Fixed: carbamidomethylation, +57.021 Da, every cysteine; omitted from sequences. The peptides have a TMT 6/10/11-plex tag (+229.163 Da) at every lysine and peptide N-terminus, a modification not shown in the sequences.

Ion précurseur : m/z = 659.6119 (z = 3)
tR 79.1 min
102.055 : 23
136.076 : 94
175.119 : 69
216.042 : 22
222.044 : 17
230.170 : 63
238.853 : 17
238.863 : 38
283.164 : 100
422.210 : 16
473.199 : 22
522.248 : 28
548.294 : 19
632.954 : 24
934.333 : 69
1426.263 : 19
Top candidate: Y(ph)WCDAEYDAYRR 0.90
PTMs: phosphorylation on Y1
Formula: C82[13C]4H119N21[15N]O28PS
Calculated monoisotopic mass: 1975.8127 Da
Precursor error: +0.6 ppm
Backbone bonds with an ion: 5 of 11
Source protein: Protein transport protein Sec16A (SEC16A, O15027)
Species: Homo sapiens
Residues the ladder does not order: W2-D4, A5-E6, Y7-D8, A9-R11
Fragment ions:
175.119  y1
283.164  y4(2+)
422.210  y6(2+)
522.248  y8(2+)
473.199  b1
934.333  b4
548.294  y4-NH3
102.055  imm E
136.076  imm Y
216.042  imm Y(ph)
230.170  whole tag

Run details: Taxonomy: Homo sapiens. Conditions of this sample: material: epithelial cells; health: HER2-positive breast cancer; extract: phosphotyrosine immunoprecipitation and IMAC phosphopeptide enrichment. Digestion protease: trypsin. Instrument used: Q Exactive. Fragmentation used: HCD.